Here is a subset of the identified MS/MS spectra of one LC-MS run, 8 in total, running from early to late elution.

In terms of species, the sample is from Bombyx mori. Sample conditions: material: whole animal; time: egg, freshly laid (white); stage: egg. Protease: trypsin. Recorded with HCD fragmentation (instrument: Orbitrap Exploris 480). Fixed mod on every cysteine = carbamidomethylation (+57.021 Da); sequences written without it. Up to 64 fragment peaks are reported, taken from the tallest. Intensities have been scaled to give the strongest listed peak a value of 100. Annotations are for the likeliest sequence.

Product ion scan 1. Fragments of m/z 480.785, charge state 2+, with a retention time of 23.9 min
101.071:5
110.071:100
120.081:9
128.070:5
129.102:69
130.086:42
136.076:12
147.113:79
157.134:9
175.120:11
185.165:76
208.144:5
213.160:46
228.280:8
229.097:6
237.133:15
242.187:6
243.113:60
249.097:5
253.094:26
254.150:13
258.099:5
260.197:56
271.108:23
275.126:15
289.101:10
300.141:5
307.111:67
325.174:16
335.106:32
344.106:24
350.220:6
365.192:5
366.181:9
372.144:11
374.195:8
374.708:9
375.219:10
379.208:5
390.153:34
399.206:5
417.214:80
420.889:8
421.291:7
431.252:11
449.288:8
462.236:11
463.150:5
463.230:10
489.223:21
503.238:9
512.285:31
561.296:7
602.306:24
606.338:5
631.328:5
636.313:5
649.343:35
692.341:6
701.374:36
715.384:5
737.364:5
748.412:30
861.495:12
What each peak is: 147.113 (y1 +K), 260.197 (y2 +I), 512.285 (y4 +HD), 649.343 (y5 +H), 325.174 (y5++), 748.412 (y6 +V), 374.708 (y6++), 861.495 (y7 +L), 431.252 (y7++), 213.160 (b2 +VL), 449.288 (b4 +VH), 701.374 (b6 +HD), 129.102 (y1-H2O), 130.086 (y1-NH3), 242.187 (y2-H2O), 631.328 (y5-H2O), 185.165 (a2), 421.291 (a4), 237.133 (internal VH), 253.094 (internal HD), 275.126 (internal HH), 350.220 (internal LVH), 374.195 (internal VHH), 390.153 (internal HHD), 489.223 (internal VHHD), 503.238 (internal HHDI), 110.071 (imm(H))
What it could be:
1. VLVHHDIK (confidence 99%)
Monoisotopic mass: 959.5553 Da | Residues whose order the peaks leave open: H5-D6

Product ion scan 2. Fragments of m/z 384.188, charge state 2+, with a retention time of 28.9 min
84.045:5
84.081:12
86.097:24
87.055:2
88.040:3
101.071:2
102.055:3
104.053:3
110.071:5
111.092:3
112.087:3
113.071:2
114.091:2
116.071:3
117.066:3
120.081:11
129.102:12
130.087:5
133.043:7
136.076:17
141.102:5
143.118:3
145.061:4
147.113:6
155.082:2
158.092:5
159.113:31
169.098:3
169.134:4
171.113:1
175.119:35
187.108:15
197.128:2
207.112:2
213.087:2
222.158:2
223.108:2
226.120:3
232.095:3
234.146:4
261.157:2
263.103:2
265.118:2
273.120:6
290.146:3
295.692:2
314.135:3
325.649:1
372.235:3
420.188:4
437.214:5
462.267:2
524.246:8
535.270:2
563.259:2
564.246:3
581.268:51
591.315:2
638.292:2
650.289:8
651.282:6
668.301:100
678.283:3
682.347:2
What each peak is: 175.119 (y1 +R), 290.146 (y2 +D), 437.214 (y3 +F), 524.246 (y4 +S), 581.268 (y5 +G), 668.301 (y6 +S), 187.108 (b2 +VS), 158.092 (y1-NH3), 273.120 (y2-NH3), 420.188 (y3-NH3), 563.259 (y5-H2O), 564.246 (y5-NH3), 650.289 (y6-H2O), 325.649 (y6-H2O++), 169.098 (b2-H2O), 226.120 (b3-H2O), 159.113 (a2), 117.066 (internal SG-CO), 145.061 (internal SG), 232.095 (internal SGS), 263.103 (internal FD), 88.040 (imm(D)), 112.087 (imm(R-NH3)), 120.081 (imm(F))
What it could be:
1. VSGSFDR (confidence 99%)
Monoisotopic mass: 766.3610 Da | Residues whose order the peaks leave open: none

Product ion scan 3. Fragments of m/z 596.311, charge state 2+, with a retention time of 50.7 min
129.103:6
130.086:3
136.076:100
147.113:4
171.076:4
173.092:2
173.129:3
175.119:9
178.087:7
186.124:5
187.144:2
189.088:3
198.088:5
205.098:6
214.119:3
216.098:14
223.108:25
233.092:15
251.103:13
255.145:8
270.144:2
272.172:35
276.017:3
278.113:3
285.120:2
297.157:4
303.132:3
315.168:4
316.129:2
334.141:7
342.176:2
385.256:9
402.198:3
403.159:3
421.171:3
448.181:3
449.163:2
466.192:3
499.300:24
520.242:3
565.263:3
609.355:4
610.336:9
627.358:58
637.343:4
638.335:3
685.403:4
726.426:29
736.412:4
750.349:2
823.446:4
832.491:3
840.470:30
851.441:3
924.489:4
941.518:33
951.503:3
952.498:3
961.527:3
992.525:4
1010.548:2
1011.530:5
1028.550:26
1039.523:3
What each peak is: 175.119 (y1 +R), 272.172 (y2 +P), 385.256 (y3 +L), 499.300 (y4 +N), 627.358 (y5 +Q), 726.426 (y6 +V), 840.470 (y7 +N), 941.518 (y8 +T), 1028.550 (y9 +S), 251.103 (b2 +YS), 466.192 (b4 +TN), 565.263 (b5 +V), 255.145 (y2-NH3), 610.336 (y5-NH3), 823.446 (y7-NH3), 924.489 (y8-NH3), 1010.548 (y9-H2O), 1011.530 (y9-NH3), 233.092 (b2-H2O), 334.141 (b3-H2O), 448.181 (b4-H2O), 449.163 (b4-NH3), 223.108 (a2), 171.076 (internal ST-H2O), 186.124 (internal NV-CO), 189.088 (internal ST), 198.088 (internal TN-H2O), 214.119 (internal NV), 216.098 (internal TN), 285.120 (internal STN-H2O), 297.157 (internal TNV-H2O), 303.132 (internal STN), 315.168 (internal TNV), 342.176 (internal NVQ), 402.198 (internal STNV), 136.076 (imm(Y))
What it could be:
1. YSTNVQNLPR (confidence 99%)
Monoisotopic mass: 1190.6044 Da | Residues whose order the peaks leave open: none

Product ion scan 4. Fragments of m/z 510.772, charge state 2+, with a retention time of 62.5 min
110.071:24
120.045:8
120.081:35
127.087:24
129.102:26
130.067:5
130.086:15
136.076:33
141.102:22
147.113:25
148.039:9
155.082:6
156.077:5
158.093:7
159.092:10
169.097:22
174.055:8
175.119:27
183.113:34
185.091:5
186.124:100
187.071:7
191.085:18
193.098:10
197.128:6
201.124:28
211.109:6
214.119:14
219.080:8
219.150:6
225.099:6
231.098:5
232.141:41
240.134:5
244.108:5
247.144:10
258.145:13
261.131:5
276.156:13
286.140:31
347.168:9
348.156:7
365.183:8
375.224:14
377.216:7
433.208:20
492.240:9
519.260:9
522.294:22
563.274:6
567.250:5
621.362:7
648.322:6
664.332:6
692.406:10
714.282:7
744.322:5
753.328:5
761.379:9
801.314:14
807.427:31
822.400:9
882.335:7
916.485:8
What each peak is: 147.113 (y1 +K), 276.156 (y2 +E), 375.224 (y3 +V), 522.294 (y4 +F), 621.362 (y5 +V), 692.406 (y6 +A), 807.427 (y7 +D), 214.119 (b2 +NV), 129.102 (y1-H2O), 130.086 (y1-NH3), 258.145 (y2-H2O), 186.124 (a2), 286.140 (internal VDA), 433.208 (internal DAVF), 120.081 (imm(F))
What it could be:
1. NVDAVFVEK (confidence 99%)
Monoisotopic mass: 1019.5288 Da | Residues whose order the peaks leave open: N1-V2

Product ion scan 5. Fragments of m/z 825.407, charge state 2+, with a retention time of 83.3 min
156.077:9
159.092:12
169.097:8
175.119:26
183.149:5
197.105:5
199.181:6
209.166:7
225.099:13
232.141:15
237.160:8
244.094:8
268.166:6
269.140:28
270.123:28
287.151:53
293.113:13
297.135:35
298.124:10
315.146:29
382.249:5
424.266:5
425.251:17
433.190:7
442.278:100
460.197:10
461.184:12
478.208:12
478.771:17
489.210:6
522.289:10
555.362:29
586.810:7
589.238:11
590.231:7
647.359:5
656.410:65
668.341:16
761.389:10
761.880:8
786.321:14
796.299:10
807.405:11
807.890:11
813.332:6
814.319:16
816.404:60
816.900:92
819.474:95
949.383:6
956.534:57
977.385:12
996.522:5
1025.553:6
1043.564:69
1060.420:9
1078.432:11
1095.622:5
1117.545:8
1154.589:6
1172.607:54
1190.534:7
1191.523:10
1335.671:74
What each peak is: 175.119 (y1 +R), 232.141 (y2 +G), 442.278 (y4 +PL), 555.362 (y5 +L), 656.410 (y6 +T), 819.474 (y7 +Y), 956.534 (y8 +H), 478.771 (y8++), 1043.564 (y9 +S), 522.289 (y9++), 1172.607 (y10 +E), 586.810 (y10++), 1335.671 (y11 +Y), 668.341 (y11++), 315.146 (b2 +QW), 478.208 (b3 +Y), 424.266 (y4-H2O), 425.251 (y4-NH3), 1025.553 (y9-H2O), 1154.589 (y10-H2O), 297.135 (b2-H2O), 460.197 (b3-H2O), 461.184 (b3-NH3), 589.238 (b4-H2O), 590.231 (b4-NH3), 813.332 (b6-H2O), 814.319 (b6-NH3), 977.385 (b7-NH3), 1078.432 (b8-NH3), 1190.534 (b9-H2O), 1191.523 (b9-NH3), 287.151 (a2), 816.404 (precursor-H2O++), 816.900 (precursor-NH3++), 197.105 (internal SH-CO), 225.099 (internal SH), 268.166 (internal PLG), 293.113 (internal YE), 489.210 (internal SHYT), 159.092 (imm(W))
What it could be:
1. QWYESHYTLPLGR (confidence 99%)
Monoisotopic mass: 1648.7998 Da | Residues whose order the peaks leave open: Q1-W2, P10-L11

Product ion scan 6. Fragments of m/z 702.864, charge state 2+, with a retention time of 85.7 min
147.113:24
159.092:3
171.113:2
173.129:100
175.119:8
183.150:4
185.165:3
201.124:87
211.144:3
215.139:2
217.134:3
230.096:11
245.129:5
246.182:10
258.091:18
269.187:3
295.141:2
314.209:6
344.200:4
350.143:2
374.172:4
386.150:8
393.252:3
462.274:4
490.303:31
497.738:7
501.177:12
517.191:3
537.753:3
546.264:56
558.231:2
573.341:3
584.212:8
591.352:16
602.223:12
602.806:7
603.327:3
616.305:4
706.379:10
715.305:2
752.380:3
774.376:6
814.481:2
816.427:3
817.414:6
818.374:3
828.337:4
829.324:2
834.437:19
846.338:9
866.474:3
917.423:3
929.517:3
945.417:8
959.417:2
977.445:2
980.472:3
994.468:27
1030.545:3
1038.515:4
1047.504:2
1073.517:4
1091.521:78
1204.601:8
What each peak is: 147.113 (y1 +K), 246.182 (y2 +V), 393.252 (y3 +F), 490.303 (y4 +P), 591.352 (y5 +T), 706.379 (y6 +D), 834.437 (y7 +Q), 994.468 (y8 +C), 497.738 (y8++), 1091.521 (y9 +P), 546.264 (y9++), 1204.601 (y10 +L), 602.806 (y10++), 201.124 (b2 +SI), 314.209 (b3 +L), 573.341 (y5-H2O), 816.427 (y7-H2O), 817.414 (y7-NH3), 977.445 (y8-NH3), 1073.517 (y9-H2O), 537.753 (y9-NH3++), 173.129 (a2), 183.150 (internal LP-CO), 211.144 (internal LP), 217.134 (internal PF-CO), 230.096 (internal PC-CO), 245.129 (internal PF), 258.091 (internal PC), 344.200 (internal PFV), 386.150 (internal PCQ), 501.177 (internal PCQD), 602.223 (internal PCQDT)
What it could be:
1. SILPCQDTPFVK (confidence 99%)
Monoisotopic mass: 1403.7119 Da | Residues whose order the peaks leave open: S1-I2

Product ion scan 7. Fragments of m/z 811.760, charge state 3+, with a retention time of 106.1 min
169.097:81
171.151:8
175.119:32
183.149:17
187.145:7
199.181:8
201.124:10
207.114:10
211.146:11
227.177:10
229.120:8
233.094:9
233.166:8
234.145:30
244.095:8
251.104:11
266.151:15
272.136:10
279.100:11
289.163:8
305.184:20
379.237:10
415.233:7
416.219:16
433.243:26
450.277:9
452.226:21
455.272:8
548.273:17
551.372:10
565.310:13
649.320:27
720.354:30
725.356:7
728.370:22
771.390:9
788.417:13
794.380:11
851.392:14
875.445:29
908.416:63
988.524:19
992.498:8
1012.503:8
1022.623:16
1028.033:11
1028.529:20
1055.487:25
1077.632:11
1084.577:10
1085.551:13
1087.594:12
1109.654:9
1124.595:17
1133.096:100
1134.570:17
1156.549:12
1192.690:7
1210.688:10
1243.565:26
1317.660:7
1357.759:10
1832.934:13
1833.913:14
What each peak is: 234.145 (y2 +SK), 305.184 (y3 +A), 433.243 (y4 +Q), 548.273 (y5 +D), 649.320 (y6 +T), 720.354 (y7 +A), 851.392 (y8 +M), 908.416 (y9 +G), 1055.487 (y10 +F), 1156.549 (y11 +T), 1243.565 (y12 +S), 992.498 (y18++), 1028.033 (y19++ +A), 1084.577 (y20++ +L), 1133.096 (y21++ +P), 169.097 (b2 +AP), 266.151 (b3 +P), 379.237 (b4 +L), 450.277 (b5 +A), 1077.632 (b10), 415.233 (y4-H2O), 416.219 (y4-NH3), 1124.595 (y21-NH3++), 183.149 (internal PL-CO), 201.124 (internal IS), 211.146 (internal PL), 244.095 (internal DQ), 551.372 (internal PLALR), 1028.529 (y19++ 13C)
What it could be:
1. APPLALRPNFISTFGMATDQASK (confidence 99%)
Monoisotopic mass: 2432.2522 Da | Residues whose order the peaks leave open: A1-P2, L6-F10, S22-K23

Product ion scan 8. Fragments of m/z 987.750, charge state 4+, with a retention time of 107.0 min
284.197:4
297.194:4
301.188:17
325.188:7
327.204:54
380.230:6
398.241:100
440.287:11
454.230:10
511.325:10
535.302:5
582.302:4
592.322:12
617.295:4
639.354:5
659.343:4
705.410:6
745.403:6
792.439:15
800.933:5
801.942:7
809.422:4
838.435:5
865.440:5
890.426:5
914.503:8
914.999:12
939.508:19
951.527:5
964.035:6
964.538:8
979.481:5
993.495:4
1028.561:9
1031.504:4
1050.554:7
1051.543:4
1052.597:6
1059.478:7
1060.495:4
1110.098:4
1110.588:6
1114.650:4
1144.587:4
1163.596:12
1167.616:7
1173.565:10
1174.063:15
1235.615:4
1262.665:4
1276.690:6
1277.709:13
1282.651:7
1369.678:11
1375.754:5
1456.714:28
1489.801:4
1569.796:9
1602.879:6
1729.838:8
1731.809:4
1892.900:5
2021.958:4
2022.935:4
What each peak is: 301.188 (y3 +PGK), 398.241 (y4 +P), 535.302 (y5 +H), 592.322 (y6 +G), 705.410 (y7 +L), 792.439 (y8 +S), 939.508 (y9 +F), 1052.597 (y10 +I), 1167.616 (y11 +D), 1282.651 (y12 +D), 1369.678 (y13 +S), 1456.714 (y14 +S), 1569.796 (y15 +I), 1729.838 (y16 +C), 1892.900 (y17 +Y), 2021.958 (y18 +E), 1173.565 (y22++), 327.204 (b3 +NIV), 440.287 (b4 +I), 511.325 (b5 +A), 1114.650 (b11), 1277.709 (b12 +Y), 639.354 (b12++), 1489.801 (b14 +PD), 745.403 (b14++), 1602.879 (b15 +I), 801.942 (b15++), 914.503 (b18++ +PGA), 964.035 (b19++ +V), 1028.561 (b20++ +E), 1110.098 (b21++ +Y), 380.230 (y4-H2O), 284.197 (internal VIA), 325.188 (internal PGAV), 454.230 (internal PGAVE), 617.295 (internal PGAVEY), 914.999 (b18++ 13C), 964.538 (b19++ 13C), 1174.063 (y22++ 13C)
What it could be:
1. NIVIAVGGRPHYPDIPGAVEYCISSDDIFSLGHPPGK (confidence 99%)
Monoisotopic mass: 3946.9676 Da | Residues whose order the peaks leave open: N1-V3, V6-H11, P13-D14, P16-A18, P35-K37